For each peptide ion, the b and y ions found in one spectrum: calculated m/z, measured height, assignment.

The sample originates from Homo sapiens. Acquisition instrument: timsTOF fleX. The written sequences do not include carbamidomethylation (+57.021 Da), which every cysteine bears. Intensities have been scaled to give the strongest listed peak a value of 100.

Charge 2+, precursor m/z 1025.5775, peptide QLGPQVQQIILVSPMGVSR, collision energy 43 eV
733.366	44	y7
832.435	25	y8
879.468	35	b8
945.519	77	y9
992.552	24	b9
1058.603	22	y10
1105.636	100	b10
1299.745	47	y12

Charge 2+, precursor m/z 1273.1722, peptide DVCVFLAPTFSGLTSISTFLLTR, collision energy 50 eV
389.251	17	y3
837.483	18	y7
902.444	93	b8
950.567	100	y8
1138.647	50	y10
1542.853	35	y14

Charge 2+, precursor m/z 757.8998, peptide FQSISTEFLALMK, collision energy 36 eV
851.470	56	y7
940.441	16	b8
952.517	84	y8
1039.549	100	y9
1152.633	46	y10
1239.665	40	y11

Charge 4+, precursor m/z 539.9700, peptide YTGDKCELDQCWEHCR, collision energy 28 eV
787.330	84	y5
860.853	74	y12(2+)
918.367	23	y13(2+)
946.877	89	y14(2+)
947.361	28	y6
967.419	100	b8
1190.447	21	y8

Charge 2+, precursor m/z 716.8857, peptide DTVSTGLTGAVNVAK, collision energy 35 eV
832.405	4	b9
872.520	4	y9
903.442	14	b10
929.541	100	y10
1002.510	9	b11
1030.589	61	y11
1116.553	18	b12
1117.621	39	y12
1215.622	5	b13
1216.690	24	y13

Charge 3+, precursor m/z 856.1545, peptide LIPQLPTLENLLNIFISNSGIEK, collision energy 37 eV
847.452	37	y8
994.520	100	y9
1001.546	45	y18(2+)
1005.598	26	b9
1107.604	35	y10
1119.641	19	b10
1122.118	42	y20(2+)
1170.644	35	y21(2+)
1221.647	10	y11

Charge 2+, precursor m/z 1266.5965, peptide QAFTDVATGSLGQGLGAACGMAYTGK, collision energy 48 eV
887.375	32	y8
891.421	40	b9
958.412	100	y9
1086.471	81	y11
1091.537	21	b11

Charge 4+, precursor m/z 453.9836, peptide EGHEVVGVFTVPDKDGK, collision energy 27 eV
503.764	100	y9(2+)
552.241	74	b5
626.322	83	b12(2+)
651.310	58	b6
708.331	83	b7
805.396	94	b15(2+)
807.400	55	b8
859.452	35	y8
1006.520	71	y9

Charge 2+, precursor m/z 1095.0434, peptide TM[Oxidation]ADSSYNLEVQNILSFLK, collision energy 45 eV
772.282	41	b7
886.325	19	b8
962.567	64	y8
999.409	27	b9
1061.635	100	y9
1128.451	41	b10
1190.678	17	y10

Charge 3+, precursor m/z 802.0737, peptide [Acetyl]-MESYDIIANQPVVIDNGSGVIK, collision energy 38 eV
894.391	22	b7
902.494	43	y9
965.428	75	b8
1001.563	78	y10
1051.560	100	y20(2+)
1197.684	22	y12

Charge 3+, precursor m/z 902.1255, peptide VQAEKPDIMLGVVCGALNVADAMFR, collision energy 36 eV
761.879	6	y14(2+)
809.397	7	y7
881.473	28	b8
891.468	31	b17(2+)
923.440	34	y8
948.490	40	b18(2+)
998.024	100	b19(2+)
1012.513	32	b9
1026.507	6	y19(2+)
1033.542	15	b20(2+)
1036.524	60	y9
1075.034	16	y20(2+)
1091.056	30	b21(2+)
1107.562	34	y10
1125.597	43	b10
1126.574	18	b22(2+)
1164.583	34	y11
1281.687	25	b12

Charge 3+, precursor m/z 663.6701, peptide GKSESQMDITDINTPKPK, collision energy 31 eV
794.406	60	y14(2+)
863.356	81	b8
902.443	33	y16(2+)
912.515	51	y8
921.949	71	b17(2+)
976.440	12	b9
1013.563	100	y9

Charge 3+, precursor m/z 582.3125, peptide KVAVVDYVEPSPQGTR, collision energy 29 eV
775.435	25	b7
871.427	55	y8
874.503	20	b8
970.495	47	y9
1003.546	100	b9